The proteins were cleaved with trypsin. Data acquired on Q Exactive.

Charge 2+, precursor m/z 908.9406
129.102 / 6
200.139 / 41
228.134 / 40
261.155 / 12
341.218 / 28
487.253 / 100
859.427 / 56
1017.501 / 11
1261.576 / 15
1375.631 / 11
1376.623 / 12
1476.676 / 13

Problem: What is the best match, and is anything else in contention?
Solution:
- NLLTNEDGTPFQPENK [firm, 99%]

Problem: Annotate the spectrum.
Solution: y2 at 261.16 | y4 at 487.25 | y7 at 859.43 | y9 at 1017.50 | y11 at 1261.58 | y12 at 1375.63 | y13 at 1476.68 | b2 at 228.13 | b3 at 341.22 | y1-H2O at 129.10 | a2 at 200.14 | y12 isotope at 1376.62

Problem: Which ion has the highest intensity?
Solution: That peak, m/z 487.253, is y4: the last 4 residues (PENK), charge 1+.

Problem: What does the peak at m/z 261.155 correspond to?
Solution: The peak at m/z 261.155 belongs to y2, i.e. the last 2 residues (NK), charge 1+.